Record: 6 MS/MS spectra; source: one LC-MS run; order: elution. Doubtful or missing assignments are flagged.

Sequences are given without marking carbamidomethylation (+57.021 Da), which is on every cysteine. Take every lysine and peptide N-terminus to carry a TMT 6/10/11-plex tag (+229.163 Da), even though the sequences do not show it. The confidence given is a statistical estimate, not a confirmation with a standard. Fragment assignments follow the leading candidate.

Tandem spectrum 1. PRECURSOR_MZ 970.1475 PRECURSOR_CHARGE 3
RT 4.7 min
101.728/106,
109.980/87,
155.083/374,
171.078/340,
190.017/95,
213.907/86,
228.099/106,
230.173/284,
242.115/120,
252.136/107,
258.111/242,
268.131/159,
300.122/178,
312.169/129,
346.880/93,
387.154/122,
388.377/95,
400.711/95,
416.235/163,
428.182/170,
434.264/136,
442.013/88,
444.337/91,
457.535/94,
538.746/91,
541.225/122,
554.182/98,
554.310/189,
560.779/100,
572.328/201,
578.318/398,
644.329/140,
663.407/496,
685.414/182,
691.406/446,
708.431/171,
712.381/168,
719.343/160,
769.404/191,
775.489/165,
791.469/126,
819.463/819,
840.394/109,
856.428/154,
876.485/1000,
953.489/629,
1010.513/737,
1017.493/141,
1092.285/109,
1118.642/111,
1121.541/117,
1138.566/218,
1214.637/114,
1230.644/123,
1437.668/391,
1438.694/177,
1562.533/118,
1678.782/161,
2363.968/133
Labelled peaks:
- 554.310: y(6)
- 712.381: y(8) +AS
- 769.404: y(9) +G
- 856.428: y(10) +S
- 953.489: y(11) +P
- 1010.513: y(12) +G
- 1138.566: y(13) +Q
- 1437.668: y(16) +P[Oxidation]GE
- 719.343: y(16)^2
- 1678.782: y(19) +PGS
- 434.264: b(2) +GF
- 578.318: b(4) +SG
- 691.406: b(5) +L
- 819.463: b(6) +Q
- 876.485: b(7) +G
- 1230.644: b(11)
- 312.169: y(3)-NH3
- 1121.541: y(13)-NH3
- 560.779: y(13)-H2O^2
- 663.407: a(5)
- 791.469: a(6)
- 155.083: internal GP
- 171.078: internal P[Oxidation]G
- 242.115: internal GSP
- 258.111: internal EQ
- 268.131: internal GPP[Oxidation]
- 300.122: internal P[Oxidation]GE
- 387.154: internal SP[Oxidation]GE
- 428.182: internal P[Oxidation]GEQ
- 230.173: whole tag
Rank 1: GFSGLQGPP[Oxidation]GSPGSP[Oxidation]GEQGPSGASGPAGPR (confidence 0.30); alternatively something unlisted (confidence 0.70)

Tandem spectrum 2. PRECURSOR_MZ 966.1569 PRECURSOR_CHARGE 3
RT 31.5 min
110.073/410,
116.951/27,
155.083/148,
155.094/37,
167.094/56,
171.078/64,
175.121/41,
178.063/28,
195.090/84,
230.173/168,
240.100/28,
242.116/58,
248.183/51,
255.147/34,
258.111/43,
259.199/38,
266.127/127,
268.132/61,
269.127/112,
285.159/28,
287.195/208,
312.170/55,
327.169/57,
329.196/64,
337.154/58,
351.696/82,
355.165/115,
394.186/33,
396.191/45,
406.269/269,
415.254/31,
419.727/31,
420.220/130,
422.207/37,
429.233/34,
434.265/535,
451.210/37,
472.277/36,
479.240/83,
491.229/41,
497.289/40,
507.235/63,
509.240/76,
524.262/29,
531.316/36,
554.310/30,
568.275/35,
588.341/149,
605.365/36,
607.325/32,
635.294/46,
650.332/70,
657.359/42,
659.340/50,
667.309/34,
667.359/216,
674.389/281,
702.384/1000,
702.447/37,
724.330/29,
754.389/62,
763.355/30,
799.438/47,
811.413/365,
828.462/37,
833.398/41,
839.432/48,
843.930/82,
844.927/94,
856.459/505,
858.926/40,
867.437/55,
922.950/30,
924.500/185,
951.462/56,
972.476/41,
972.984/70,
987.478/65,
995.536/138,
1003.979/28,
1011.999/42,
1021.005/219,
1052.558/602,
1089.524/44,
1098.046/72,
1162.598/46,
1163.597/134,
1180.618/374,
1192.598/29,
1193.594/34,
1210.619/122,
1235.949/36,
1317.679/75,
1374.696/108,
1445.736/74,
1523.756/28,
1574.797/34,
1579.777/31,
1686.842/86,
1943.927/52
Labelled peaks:
- 175.121: y(1) +R
- 329.196: y(3) +GP
- 497.289: y(5) +PA
- 554.310: y(6) +G
- 667.359: y(7) +P[Oxidation]
- 754.389: y(8) +S
- 811.413: y(9) +G
- 924.500: y(10) +I
- 995.536: y(11) +A
- 1052.558: y(12) +G
- 1180.618: y(13) +Q
- 1317.679: y(14) +H
- 659.340: y(14)^2
- 1374.696: y(15) +G
- 1445.736: y(16) +A
- 1686.842: y(19) +P[Oxidation]GA
- 843.930: y(19)^2
- 972.476: y(22)^2 +P[Oxidation]GS
- 1021.005: y(23)^2 +P
- 1098.046: y(25)^2 +PG
- 287.195: b(1) +G
- 434.265: b(2) +F
- 531.316: b(3) +P
- 588.341: b(4) +G
- 702.384: b(5) +N
- 799.438: b(6) +P
- 856.459: b(7) +G
- 1210.619: b(11)
- 1579.777: b(16)
- 858.926: b(17)^2 +H
- 922.950: b(18)^2 +Q
- 951.462: b(19)^2 +G
- 255.147: y(2)-NH3
- 312.170: y(3)-NH3
- 650.332: y(7)-NH3
- 1162.598: y(13)-H2O
- 1163.597: y(13)-NH3
- 1011.999: y(23)-H2O^2
- 1089.524: y(25)-NH3^2
- 839.432: b(7)-NH3
- 1192.598: b(11)-H2O
- 1193.594: b(11)-NH3
- 259.199: a(1)
- 406.269: a(2)
- 674.389: a(5)
- 828.462: a(7)
- 155.083: internal PG
- 167.094: internal GH-CO
- 171.078: internal P[Oxidation]G
- 195.090: internal GH
- 240.100: internal P[Oxidation]GS-H2O
- 242.116: internal P[Oxidation]GA
- 258.111: internal P[Oxidation]GS
- 266.127: internal HQ
- 268.132: internal GPP[Oxidation]
- 269.127: internal PGN
- 355.165: internal PP[Oxidation]GS
- 394.186: internal AGHQ
- 396.191: internal P[Oxidation]GPAG
- 422.207: internal PGPP[Oxidation]G
- 507.235: internal P[Oxidation]GAAGH
- 509.240: internal PGPP[Oxidation]GS
- 110.073: H immonium
- 230.173: whole tag
- 972.984: y(22)^2 isotope
Rank 1: GFPGNPGPP[Oxidation]GSP[Oxidation]GAAGHQGAIGSP[Oxidation]GPAGPR (confidence 0.70); alternatively something unlisted (confidence 0.30)

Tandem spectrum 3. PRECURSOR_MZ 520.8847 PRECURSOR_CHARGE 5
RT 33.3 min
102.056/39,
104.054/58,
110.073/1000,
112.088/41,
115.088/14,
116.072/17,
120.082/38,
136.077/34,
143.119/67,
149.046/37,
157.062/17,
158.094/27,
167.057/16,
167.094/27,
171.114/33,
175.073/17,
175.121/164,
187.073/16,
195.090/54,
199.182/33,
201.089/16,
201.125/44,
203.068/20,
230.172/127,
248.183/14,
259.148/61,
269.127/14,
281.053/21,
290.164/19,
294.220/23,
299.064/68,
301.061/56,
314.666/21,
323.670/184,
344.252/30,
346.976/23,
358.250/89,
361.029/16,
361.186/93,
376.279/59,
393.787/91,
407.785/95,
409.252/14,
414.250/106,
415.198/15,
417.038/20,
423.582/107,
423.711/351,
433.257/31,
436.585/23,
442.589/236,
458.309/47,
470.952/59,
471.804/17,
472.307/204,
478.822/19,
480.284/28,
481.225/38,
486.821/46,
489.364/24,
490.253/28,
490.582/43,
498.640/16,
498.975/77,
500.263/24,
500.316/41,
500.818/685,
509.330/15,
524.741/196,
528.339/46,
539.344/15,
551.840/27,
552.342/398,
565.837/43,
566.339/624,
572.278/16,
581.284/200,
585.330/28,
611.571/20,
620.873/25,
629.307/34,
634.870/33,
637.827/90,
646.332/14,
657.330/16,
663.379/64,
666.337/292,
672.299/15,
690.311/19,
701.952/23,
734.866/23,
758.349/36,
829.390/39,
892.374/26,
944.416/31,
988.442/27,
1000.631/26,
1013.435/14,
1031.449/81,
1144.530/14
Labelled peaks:
- 175.121: y(1) +R
- 361.186: y(3) +GE
- 259.148: y(4)^2 +R
- 646.332: y(5) +E
- 323.670: y(5)^2
- 423.711: y(7)^2 +AE
- 481.225: y(8)^2 +D
- 524.741: y(9)^2 +S
- 581.284: y(10)^2 +I
- 637.827: y(11)^2 +L
- 666.337: y(12)^2 +G
- 734.866: y(13)^2 +H
- 490.253: y(13)^3
- 294.220: b(1)^2 +K
- 358.250: b(2)^2 +Q
- 407.785: b(3)^2 +V
- 472.307: b(4)^2 +E
- 1000.631: b(5) +G
- 500.818: b(5)^2
- 566.339: b(6)^2 +M
- 634.870: b(7)^2 +H
- 423.582: b(7)^3
- 663.379: b(8)^2 +G
- 442.589: b(8)^3
- 480.284: b(9)^3 +L
- 585.330: b(12)^3 +ISD
- 158.094: y(1)-NH3
- 500.263: y(4)-NH3
- 629.307: y(5)-NH3
- 314.666: y(5)-H2O^2
- 758.349: y(6)-NH3
- 829.390: y(7)-NH3
- 415.198: y(7)-NH3^2
- 944.416: y(8)-NH3
- 1031.449: y(9)-NH3
- 1144.530: y(10)-NH3
- 572.278: y(10)-H2O^2
- 657.330: y(12)-H2O^2
- 143.119: internal GL-CO
- 167.094: internal HG-CO
- 171.114: internal GL
- 175.073: internal SD-CO
- 187.073: internal EG
- 195.090: internal HG
- 201.089: internal AE
- 201.125: internal IS
- 203.068: internal SD
- 102.056: E immonium
- 104.054: M immonium
- 110.073: H immonium
- 112.088: R-NH3 immonium
- 230.172: whole tag
Rank 1: KQVEGMHGLISDAEERGER via the M+1 peak (confidence 0.99)
Mods: only the fixed ones
Molecular formula: C103[13C]8H185N31[15N]2O36S
Theoretical neutral mass: 2598.3590 Da
Residues the ladder does not order: A13-E14, G17-E18

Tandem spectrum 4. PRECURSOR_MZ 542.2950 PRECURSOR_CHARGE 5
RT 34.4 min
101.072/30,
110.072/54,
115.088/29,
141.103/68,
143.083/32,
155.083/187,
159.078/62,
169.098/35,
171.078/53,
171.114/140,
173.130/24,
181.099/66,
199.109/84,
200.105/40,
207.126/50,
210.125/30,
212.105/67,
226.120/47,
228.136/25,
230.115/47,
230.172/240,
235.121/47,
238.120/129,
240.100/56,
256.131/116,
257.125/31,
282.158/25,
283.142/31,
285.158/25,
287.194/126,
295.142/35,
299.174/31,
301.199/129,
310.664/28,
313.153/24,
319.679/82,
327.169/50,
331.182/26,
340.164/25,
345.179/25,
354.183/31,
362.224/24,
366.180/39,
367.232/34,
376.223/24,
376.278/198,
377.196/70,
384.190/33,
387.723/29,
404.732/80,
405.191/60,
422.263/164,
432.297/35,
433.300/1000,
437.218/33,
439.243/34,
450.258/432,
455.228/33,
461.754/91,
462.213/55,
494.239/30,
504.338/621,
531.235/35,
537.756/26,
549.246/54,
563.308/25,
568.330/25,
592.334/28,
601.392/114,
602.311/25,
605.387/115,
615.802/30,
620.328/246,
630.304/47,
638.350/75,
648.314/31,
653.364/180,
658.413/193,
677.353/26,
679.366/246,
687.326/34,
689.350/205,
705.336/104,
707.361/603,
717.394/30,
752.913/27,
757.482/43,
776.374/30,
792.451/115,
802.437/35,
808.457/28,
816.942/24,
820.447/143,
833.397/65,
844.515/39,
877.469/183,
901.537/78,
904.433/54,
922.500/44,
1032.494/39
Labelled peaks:
- 376.278: y(1) +K
- 433.300: y(2) +G
- 504.338: y(3) +A
- 601.392: y(4) +P
- 301.199: y(4)^2
- 658.413: y(5) +G
- 757.482: y(6) +V
- 844.515: y(7) +S
- 901.537: y(8) +G
- 568.330: y(10)^2 +PH
- 653.364: y(12)^2 +P[Oxidation]G
- 717.394: y(14)^2 +GA
- 752.913: y(15)^2 +A
- 816.942: y(17)^2 +GA
- 287.194: b(1) +G
- 450.258: b(2) +Y
- 563.308: b(3) +P[Oxidation]
- 620.328: b(4) +G
- 707.361: b(5) +S
- 820.447: b(6) +I
- 877.469: b(7) +G
- 689.350: b(5)-H2O
- 802.437: b(6)-H2O
- 422.263: a(2)
- 592.334: a(4)
- 679.366: a(5)
- 792.451: a(6)
- 115.088: internal AA-CO
- 141.103: internal PA-CO
- 143.083: internal AA
- 155.083: internal GP
- 159.078: internal TG
- 169.098: internal PA
- 171.078: internal P[Oxidation]G
- 171.114: internal IG
- 181.099: internal PT-H2O
- 199.109: internal PT
- 200.105: internal GAA
- 207.126: internal PH-CO
- 212.105: internal TGA-H2O
- 226.120: internal GPA
- 230.115: internal TGA
- 235.121: internal PH
- 238.120: internal GPT-H2O
- 256.131: internal GPT
- 257.125: internal GAAG
- 283.142: internal GPAG
- 313.153: internal GPTG
- 327.169: internal PTGA
- 405.191: internal P[Oxidation]GPH
- 455.228: internal PTGAAG
- 462.213: internal P[Oxidation]GPHG
- 549.246: internal P[Oxidation]GPHGS
- 110.072: H immonium
- 230.172: whole tag
Rank 1: GYP[Oxidation]GSIGPTGAAGAP[Oxidation]GPHGSVGPAGK (confidence 0.75); alternatively something unlisted (confidence 0.25)

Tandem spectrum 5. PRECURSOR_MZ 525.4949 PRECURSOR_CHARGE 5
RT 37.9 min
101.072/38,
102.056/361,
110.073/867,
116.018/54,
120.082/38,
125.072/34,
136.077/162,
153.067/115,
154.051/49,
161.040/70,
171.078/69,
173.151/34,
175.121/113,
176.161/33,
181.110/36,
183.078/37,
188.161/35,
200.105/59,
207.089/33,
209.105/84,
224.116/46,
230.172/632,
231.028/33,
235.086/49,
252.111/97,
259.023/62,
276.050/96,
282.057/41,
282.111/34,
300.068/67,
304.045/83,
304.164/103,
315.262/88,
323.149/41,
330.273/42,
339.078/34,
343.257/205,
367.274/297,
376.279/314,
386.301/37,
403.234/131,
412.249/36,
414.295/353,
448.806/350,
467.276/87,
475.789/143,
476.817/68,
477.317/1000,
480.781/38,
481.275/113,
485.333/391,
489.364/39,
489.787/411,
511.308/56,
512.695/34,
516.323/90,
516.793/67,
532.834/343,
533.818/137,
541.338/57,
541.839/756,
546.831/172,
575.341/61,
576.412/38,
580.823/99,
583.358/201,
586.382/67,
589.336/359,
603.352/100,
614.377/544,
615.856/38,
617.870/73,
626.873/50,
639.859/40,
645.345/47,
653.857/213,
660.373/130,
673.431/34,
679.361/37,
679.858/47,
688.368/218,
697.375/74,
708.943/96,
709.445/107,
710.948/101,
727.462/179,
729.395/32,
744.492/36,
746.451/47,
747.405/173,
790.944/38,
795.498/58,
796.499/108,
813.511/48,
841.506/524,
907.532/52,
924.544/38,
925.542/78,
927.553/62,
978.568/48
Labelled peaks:
- 376.279: y(1) +K
- 367.274: y(2)^2 +K
- 448.806: y(3)^2 +Y
- 477.317: y(4)^2 +G
- 541.839: y(5)^2 +E
- 343.257: b(1) +L
- 414.295: b(2) +A
- 485.333: b(3) +A
- 614.377: b(4) +E
- 727.462: b(5) +L
- 841.506: b(6) +N
- 978.568: b(7) +H
- 489.787: b(7)^2
- 589.336: b(9)^2 +AQ
- 653.857: b(10)^2 +E
- 697.375: b(11)^2 +S
- 532.834: y(5)-H2O^2
- 709.445: b(5)-H2O
- 480.781: b(7)-H2O^2
- 481.275: b(7)-NH3^2
- 516.793: b(8)-NH3^2
- 580.823: b(9)-NH3^2
- 645.345: b(10)-NH3^2
- 688.368: b(11)-H2O^2
- 315.262: a(1)
- 386.301: a(2)
- 586.382: a(4)
- 813.511: a(6)
- 181.110: internal HA-CO
- 200.105: internal AQ
- 209.105: internal HA
- 224.116: internal NH-CO
- 252.111: internal NH
- 323.149: internal NHA
- 101.072: Q immonium
- 102.056: E immonium
- 110.073: H immonium
- 136.077: Y immonium
- 230.172: whole tag
Rank 1: LAAELNHAQESM[Oxidation]EGYKK via the M+1 peak (confidence 0.99)
Mods: oxidation on M12
Molecular formula: C106[13C]12H191N26[15N]3O35S
Theoretical neutral mass: 2621.4092 Da
Residues the ladder does not order: A8-Q9

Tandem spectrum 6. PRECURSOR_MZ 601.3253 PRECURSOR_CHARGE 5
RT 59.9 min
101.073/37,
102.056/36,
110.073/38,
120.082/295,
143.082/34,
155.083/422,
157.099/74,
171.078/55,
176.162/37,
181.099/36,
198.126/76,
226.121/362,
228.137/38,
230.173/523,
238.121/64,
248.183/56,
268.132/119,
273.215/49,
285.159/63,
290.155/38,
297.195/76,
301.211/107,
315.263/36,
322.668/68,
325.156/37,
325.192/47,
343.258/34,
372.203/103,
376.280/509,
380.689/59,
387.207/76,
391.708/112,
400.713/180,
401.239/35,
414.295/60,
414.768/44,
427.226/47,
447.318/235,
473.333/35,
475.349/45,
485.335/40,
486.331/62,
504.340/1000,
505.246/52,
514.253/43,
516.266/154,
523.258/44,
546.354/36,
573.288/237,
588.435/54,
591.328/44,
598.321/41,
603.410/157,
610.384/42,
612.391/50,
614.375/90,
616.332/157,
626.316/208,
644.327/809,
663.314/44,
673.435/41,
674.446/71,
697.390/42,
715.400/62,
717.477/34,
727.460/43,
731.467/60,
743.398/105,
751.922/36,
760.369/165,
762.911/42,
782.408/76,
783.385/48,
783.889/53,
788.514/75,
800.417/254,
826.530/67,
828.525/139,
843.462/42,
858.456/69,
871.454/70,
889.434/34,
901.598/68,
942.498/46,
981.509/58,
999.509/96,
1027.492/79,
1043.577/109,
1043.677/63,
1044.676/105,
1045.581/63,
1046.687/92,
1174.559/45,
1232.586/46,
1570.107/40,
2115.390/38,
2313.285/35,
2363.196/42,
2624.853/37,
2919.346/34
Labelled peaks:
- 376.280: y(1) +K
- 447.318: y(2) +A
- 504.340: y(3) +G
- 603.410: y(4) +V
- 674.446: y(5) +A
- 731.467: y(6) +G
- 828.525: y(7) +P
- 414.768: y(7)^2
- 401.239: b(2) +GN
- 516.266: b(3) +D
- 573.288: b(4) +G
- 644.327: b(5) +A
- 743.398: b(6) +V
- 800.417: b(7) +G
- 871.454: b(8) +A
- 942.498: b(9) +A
- 999.509: b(10) +G
- 486.331: y(3)-H2O
- 626.316: b(5)-H2O
- 782.408: b(7)-H2O
- 783.385: b(7)-NH3
- 981.509: b(10)-H2O
- 616.332: a(5)
- 715.400: a(6)
- 843.462: a(8)
- 143.082: internal AA
- 155.083: internal GP
- 157.099: internal VG
- 171.078: internal P[Oxidation]G
- 226.121: internal AGP
- 228.137: internal GAV
- 268.132: internal GPP[Oxidation]
- 285.159: internal GAVG
- 325.156: internal GPP[Oxidation]G
- 325.192: internal PGAV
- 523.258: internal PP[Oxidation]GPTG
- 120.082: F immonium
- 230.173: whole tag
Rank 1: GNDGAVGAAGPP[Oxidation]GPTGPTGPPGFPGAVGAK (confidence 0.35); alternatively GNDGAVGAAGPPGPTGPTGPP[Oxidation]GFPGAVGAK (confidence 0.30); alternatively something unlisted (confidence 0.35)

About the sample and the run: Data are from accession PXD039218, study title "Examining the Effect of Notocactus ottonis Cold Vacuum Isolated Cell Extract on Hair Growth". Skin proteins extracted, FASP trypsin digestion, TMT 10-plex labelling, basic pH reversed-phase stage-tip fractionation into 12 fractions, LC-MS/MS on Q Exactive. enzyme=trypsin. Instrument: Q Exactive; fragmentation: HCD.